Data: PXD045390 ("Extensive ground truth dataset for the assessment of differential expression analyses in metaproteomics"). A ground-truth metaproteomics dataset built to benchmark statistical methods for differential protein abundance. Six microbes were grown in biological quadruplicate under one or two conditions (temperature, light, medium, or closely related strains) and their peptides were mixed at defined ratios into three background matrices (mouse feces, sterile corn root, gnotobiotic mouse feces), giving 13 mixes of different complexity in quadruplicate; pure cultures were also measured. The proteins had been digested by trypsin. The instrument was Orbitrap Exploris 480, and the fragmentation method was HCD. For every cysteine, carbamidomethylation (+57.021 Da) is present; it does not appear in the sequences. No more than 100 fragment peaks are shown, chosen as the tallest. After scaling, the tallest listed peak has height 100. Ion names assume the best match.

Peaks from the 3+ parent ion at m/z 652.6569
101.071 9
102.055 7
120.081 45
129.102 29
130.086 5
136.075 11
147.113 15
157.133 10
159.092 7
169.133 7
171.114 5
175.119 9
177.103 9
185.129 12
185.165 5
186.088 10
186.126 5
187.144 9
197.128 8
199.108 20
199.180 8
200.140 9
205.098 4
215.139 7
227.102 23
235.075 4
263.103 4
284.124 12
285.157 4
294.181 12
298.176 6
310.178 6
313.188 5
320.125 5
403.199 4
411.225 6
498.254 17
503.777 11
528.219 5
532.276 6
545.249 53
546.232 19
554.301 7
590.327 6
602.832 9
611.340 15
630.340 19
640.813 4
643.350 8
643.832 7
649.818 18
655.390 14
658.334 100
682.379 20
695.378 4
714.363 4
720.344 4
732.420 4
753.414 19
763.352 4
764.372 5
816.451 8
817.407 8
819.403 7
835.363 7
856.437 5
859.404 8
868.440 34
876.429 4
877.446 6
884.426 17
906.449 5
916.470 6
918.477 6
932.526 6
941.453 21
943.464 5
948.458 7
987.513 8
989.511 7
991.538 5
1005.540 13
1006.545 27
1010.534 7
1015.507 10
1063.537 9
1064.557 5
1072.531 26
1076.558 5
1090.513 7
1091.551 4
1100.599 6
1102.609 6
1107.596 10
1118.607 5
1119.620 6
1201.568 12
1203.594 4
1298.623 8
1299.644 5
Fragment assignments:
m/z 102.06: immonium E
m/z 120.08: immonium F
m/z 129.10: y1-18
m/z 130.09: y1-17
m/z 136.08: immonium Y
m/z 147.11: y1
m/z 157.13: internal AI-28
m/z 177.10: internal GF-28
m/z 185.13: internal AI
m/z 199.11: internal PE-28
m/z 205.10: internal GF
m/z 227.10: internal PE
m/z 263.10: internal FD
m/z 284.12: internal PEG
m/z 310.18: y2
m/z 320.13: internal GFD
m/z 411.23: y3
m/z 498.25: y4
m/z 528.22: b5-17
m/z 545.25: b5
m/z 611.34: y5
m/z 630.34: a6
m/z 640.81: y12-18^2
m/z 649.82: y12^2
m/z 658.33: b6
m/z 682.38: y6
m/z 753.41: y7
m/z 764.37: b15-18^2
m/z 856.44: a8
m/z 868.44: y8
m/z 884.43: b8
m/z 941.45: b9
m/z 1015.51: y9
m/z 1072.53: y10
m/z 1201.57: y11
m/z 1298.62: y12
Rank 1: RMAGELPEGFDAAISTYK
Assignment confidence: 99%
Alternatives: none
Modifications: none | Monoisotopic mass: 1954.9459 Da | Intensity explained: 58% | Bond coverage: 13 of 17 | Measured neutral mass: 1954.949 Da | Order taken from the database: R1-E5